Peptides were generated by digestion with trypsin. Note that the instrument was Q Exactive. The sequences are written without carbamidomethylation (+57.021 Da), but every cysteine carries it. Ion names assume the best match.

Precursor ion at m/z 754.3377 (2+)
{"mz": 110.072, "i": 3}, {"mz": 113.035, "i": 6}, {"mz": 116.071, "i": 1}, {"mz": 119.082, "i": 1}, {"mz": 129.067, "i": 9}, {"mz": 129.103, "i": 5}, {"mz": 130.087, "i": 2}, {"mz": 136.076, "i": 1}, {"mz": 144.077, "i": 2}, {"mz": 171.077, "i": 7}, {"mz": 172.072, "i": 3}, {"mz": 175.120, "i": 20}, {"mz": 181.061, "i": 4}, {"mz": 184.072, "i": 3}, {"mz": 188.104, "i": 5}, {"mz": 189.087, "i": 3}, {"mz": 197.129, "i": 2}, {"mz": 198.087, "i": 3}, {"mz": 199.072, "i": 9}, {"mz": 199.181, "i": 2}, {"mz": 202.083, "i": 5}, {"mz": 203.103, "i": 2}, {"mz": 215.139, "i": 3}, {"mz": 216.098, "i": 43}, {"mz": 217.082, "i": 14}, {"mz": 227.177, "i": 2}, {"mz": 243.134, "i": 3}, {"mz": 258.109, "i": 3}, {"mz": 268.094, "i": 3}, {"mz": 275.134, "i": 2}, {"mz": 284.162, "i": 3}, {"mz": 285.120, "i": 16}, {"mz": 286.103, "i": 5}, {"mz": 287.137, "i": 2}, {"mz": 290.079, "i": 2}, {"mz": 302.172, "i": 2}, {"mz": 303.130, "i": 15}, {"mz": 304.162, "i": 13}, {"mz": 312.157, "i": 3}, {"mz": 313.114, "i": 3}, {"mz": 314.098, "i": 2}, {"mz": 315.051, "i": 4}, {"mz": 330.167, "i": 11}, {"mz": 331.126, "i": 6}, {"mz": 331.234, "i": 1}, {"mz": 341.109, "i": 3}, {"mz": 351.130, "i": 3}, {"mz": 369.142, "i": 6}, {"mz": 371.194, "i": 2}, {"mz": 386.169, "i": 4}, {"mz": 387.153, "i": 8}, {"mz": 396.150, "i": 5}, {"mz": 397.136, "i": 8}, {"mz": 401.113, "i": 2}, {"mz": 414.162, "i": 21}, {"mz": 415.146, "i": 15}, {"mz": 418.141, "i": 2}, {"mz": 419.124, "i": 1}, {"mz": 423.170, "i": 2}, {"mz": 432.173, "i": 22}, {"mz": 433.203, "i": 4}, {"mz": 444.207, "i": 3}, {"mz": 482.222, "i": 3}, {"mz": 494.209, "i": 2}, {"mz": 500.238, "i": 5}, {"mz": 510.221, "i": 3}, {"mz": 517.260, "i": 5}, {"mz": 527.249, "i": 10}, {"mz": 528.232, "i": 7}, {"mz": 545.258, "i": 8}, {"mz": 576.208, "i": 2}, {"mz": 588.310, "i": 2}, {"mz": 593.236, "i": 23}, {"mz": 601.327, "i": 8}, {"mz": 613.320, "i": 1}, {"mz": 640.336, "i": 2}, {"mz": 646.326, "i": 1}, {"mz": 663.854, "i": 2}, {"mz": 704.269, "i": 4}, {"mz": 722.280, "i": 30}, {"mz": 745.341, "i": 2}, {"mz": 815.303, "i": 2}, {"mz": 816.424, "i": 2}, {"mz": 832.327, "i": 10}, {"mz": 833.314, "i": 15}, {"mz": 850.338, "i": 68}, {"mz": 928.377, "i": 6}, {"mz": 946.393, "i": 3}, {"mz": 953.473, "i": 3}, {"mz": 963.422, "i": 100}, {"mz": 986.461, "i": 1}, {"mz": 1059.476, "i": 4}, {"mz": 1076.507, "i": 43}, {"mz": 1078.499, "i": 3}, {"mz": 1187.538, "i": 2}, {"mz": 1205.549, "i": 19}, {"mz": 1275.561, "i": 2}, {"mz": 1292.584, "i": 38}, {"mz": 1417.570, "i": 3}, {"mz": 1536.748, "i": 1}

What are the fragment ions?
175.12: y1 +R
304.16: y2 +E
433.20: y3 +E
593.24: y4 +C
722.28: y5 +E
850.34: y6 +Q
963.42: y7 +I
1076.51: y8 +I
1205.55: y9 +E
1292.58: y10 +S
216.10: b2 +TN
303.13: b3 +S
432.17: b4 +E
545.26: b5 +I
287.14: y2-NH3
576.21: y4-NH3
704.27: y5-H2O
832.33: y6-H2O
833.31: y6-NH3
946.39: y7-NH3
1059.48: y8-NH3
1187.54: y9-H2O
1275.56: y10-NH3
198.09: b2-H2O
199.07: b2-NH3
285.12: b3-H2O
286.10: b3-NH3
414.16: b4-H2O
415.15: b4-NH3
527.25: b5-H2O
528.23: b5-NH3
640.34: b6-H2O
188.10: a2
275.13: a3
517.26: a5
745.34: parent-H2O(2+)
184.07: NS-H2O internal
189.09: SE-CO internal
199.18: II-CO internal
202.08: NS internal
215.14: EI-CO internal
217.08: SE internal
227.18: II internal
243.13: EI internal
258.11: QE internal
290.08: EC internal
312.16: SEI-H2O internal
313.11: NSE-H2O internal
330.17: SEI internal
331.13: NSE internal
371.19: IQE internal
401.11: ECE-H2O internal
418.14: QEC internal
419.12: ECE internal
444.21: NSEI internal

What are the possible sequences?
{"TNSEIIQECEER": 0.99}

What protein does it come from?
UBC core domain-containing protein (FUG_LOCUS343216, A0A2H3HU69, Gibberella zeae), residues 157 to 168.

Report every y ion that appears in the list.
y1, y2, y3, y4, y5, y6, y7, y8, y9 and y10.

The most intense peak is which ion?
m/z 963.422 is identified as y7, representing the last 7 residues (IQECEER), charge 1+.

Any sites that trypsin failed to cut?
None present.